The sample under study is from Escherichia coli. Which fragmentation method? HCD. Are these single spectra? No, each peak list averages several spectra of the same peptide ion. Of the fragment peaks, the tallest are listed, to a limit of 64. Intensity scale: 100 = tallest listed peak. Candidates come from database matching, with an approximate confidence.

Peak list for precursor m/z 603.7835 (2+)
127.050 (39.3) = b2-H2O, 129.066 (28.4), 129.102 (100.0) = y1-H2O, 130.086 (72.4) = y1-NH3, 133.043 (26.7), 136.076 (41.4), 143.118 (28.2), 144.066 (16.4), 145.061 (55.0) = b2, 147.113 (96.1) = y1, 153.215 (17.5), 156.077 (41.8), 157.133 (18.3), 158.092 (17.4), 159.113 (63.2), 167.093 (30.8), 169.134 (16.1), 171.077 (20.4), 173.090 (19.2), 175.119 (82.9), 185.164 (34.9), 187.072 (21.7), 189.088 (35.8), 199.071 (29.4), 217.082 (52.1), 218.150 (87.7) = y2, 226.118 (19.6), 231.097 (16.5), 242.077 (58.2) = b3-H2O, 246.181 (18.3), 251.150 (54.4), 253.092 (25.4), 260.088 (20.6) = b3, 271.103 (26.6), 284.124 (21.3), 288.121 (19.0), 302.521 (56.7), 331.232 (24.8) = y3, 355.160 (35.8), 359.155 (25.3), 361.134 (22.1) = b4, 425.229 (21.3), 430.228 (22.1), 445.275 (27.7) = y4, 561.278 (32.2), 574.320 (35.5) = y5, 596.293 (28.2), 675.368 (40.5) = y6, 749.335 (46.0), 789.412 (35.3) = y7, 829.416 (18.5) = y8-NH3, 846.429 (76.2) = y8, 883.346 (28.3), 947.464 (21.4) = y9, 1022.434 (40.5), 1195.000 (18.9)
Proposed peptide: GSDTGNTENIAK
How sure: very high
Also possible: n/a
Monoisotopic mass: 1205.5524 Da; Share of listed intensity explained: 41%; Taxon: Escherichia coli; Order not fixed by the main ion series: G1-S2